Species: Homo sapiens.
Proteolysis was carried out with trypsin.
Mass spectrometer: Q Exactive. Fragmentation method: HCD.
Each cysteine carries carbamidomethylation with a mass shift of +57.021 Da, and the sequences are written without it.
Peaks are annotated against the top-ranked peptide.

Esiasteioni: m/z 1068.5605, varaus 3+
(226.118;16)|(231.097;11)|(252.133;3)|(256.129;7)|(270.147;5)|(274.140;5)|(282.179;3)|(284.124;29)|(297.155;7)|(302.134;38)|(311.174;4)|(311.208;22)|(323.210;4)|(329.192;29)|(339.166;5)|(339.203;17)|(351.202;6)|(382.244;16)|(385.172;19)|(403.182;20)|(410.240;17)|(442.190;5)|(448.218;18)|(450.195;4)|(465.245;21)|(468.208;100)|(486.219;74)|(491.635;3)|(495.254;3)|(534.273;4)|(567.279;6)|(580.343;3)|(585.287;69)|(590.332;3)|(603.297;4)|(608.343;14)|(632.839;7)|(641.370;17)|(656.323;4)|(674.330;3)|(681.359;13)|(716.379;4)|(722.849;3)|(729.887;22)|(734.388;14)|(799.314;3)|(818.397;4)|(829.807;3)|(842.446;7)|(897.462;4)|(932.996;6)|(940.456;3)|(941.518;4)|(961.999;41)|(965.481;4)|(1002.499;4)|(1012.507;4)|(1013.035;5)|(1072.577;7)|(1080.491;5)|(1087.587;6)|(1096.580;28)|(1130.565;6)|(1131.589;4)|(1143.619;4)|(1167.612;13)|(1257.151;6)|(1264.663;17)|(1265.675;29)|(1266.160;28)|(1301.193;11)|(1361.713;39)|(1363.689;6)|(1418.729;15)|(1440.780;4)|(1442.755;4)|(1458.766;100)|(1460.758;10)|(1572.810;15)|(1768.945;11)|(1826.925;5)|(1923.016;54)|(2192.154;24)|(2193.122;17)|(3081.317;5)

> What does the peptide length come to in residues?
Residue count: 33.

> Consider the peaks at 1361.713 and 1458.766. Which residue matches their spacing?
Observed 97.053, residue mass 97.053, matched to proline (P).

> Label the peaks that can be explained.
329.19 y3 +PGR | 641.37 y6 +PSK | 842.45 y8 +SN | 941.52 y9 +V | 1167.61 y11 +PE | 1264.66 y12 +P | 632.84 y12^2+ | 1361.71 y13 +P | 681.36 y13^2+ | 1458.77 y14 +P | 729.89 y14^2+ | 1572.81 y15 +N | 1768.95 y17 +PV | 1923.02 y19 +PG | 962.00 y19^2+ | 2192.15 y22 +PAT | 1096.58 y22^2+ | 1265.68 y26^2+ | 1301.19 y27^2+ +A | 231.10 b2 +(+42.01)-ST | 302.13 b3 +A | 403.18 b4 +T | 603.30 b6 +TV | 674.33 b7 +A | 1257.15 y26-NH3^2+ | 1442.76 y30-H2O^2+ | 284.12 b3-H2O | 385.17 b4-H2O | 486.22 b5-H2O | 585.29 b6-H2O | 656.32 b7-H2O | 274.14 a3 | 226.12 internal PAG | 252.13 internal PGP | 256.13 internal TPG | 270.15 internal PAT | 282.18 internal IPA | 297.16 internal APAG | 339.20 internal VAPA | 351.20 internal PGPV | 410.24 internal PSKP | 465.25 internal PGPVN

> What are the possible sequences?
(+42.01)-STATTVAPAGIPATPGPVNPPPPEVSNPSKPGR - firm

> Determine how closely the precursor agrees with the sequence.
Error in ppm: -0.8 (calculated m/z 1068.5614).

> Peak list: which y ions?
y3, y6, y8, y9, y11, y12, y13, y14, y15, y17, y19, y22, y26 and y27.

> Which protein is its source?
Bromodomain-containing protein 3 (BRD3, Q15059), residues 2 to 34.

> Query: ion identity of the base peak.
The peak at m/z 1458.766 is assigned to y14, which represents the last 14 residues (PPPPEVSNPSKPGR), charge 1+.